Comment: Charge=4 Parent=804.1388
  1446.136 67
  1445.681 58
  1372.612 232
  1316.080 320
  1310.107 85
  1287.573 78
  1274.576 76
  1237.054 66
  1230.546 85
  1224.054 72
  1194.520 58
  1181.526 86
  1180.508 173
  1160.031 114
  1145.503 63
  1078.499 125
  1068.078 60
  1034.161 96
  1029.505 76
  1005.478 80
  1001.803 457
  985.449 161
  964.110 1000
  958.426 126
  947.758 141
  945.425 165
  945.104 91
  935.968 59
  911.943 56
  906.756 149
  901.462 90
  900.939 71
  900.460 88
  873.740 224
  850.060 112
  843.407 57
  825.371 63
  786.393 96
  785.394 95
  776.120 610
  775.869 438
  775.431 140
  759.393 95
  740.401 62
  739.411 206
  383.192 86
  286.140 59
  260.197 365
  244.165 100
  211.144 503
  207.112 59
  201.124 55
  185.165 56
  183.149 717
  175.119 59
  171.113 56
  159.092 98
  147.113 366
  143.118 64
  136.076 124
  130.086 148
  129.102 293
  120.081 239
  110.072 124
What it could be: {"LPIGDVATQYFADRDMFC(+57.02)AGRVPEEDLK": "probable"}
Modifications: carbamidomethylation on C18; Chemical formula: C141H217N37O45S2; Precursor error: -0.3 ppm; Cleavages seen: 13 of 27; Measured neutral mass: 3212.526 Da; Stretches of unproven order: F11-D13, R14-D26
Labelled peaks: 120.081 imm(F), 129.102 y1-18, 130.086 y1-17, 136.076 imm(Y), 143.118 internal IG-28, 147.113 y1, 171.113 internal IG, 183.149 a2, 211.144 b2, 260.197 y2, 286.140 internal IGD, 383.192 internal PIGD, 775.869 y27^4, 776.120 y27^4 iso1, 825.371 y14-17^2, 850.060 y21^3, 873.740 y22^3, 906.756 y23^3, 911.943 y15^2, 945.104 y24^3, 964.110 y25^3, 985.449 b26^3, 1001.803 y26^3, 1034.161 y27^3, 1078.499 y18^2, 1160.031 y19^2, 1224.054 y20^2, 1274.576 y21^2, 1310.107 y22^2, 1445.681 y25^2

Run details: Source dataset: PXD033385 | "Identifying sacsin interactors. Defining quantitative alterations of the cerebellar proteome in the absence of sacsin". The study covers Homo sapiens and Mus musculus. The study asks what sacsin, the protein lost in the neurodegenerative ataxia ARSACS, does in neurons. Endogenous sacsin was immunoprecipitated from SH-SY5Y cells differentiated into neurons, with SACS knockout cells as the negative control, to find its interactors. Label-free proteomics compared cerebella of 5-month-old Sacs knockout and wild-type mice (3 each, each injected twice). Sample conditions: strain: C57BL/6; material: cerebellum; genotype: wild type; extract: whole tissue lysate (8 M urea); method: Orbitrap Exploris 480. The proteins were cleaved with trypsin. The peptide ions were fragmented by HCD.